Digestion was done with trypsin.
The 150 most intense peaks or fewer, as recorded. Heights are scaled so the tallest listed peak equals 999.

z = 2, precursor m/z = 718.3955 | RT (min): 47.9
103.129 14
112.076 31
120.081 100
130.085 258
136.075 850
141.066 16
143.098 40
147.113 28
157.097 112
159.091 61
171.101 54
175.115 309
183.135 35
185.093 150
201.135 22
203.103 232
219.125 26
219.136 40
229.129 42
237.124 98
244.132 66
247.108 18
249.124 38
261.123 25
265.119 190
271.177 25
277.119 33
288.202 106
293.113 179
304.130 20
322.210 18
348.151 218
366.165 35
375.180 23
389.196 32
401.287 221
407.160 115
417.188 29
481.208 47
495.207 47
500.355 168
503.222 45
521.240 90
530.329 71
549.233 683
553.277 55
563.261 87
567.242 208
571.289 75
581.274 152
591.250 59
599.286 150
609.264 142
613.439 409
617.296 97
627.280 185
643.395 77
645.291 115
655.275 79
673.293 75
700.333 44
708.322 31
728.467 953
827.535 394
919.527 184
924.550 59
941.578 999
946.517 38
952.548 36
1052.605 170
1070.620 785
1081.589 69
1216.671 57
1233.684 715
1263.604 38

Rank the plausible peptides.
TTYENVDLVLIR
Probability correct: 0.99

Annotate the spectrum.
136.075 immonium Y | 185.093 b2-H2O | 203.103 b2 | 237.124 TY-CO internal | 247.108 TY-H2O internal | 265.119 TY internal | 271.177 y2-NH3 | 288.202 y2 | 293.113 YE internal | 366.165 b3 | 401.287 y3 | 495.207 b4 | 500.355 y4 | 613.439 y5 | 708.322 b6 | 728.467 y6 | 827.535 y7 | 924.550 y8-NH3 | 941.578 y8 | 1052.605 y9-H2O | 1070.620 y9 | 1233.684 y10

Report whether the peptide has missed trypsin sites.
No missed sites.

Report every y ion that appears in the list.
y2, y3, y4, y5, y6, y7, y8, y9 and y10.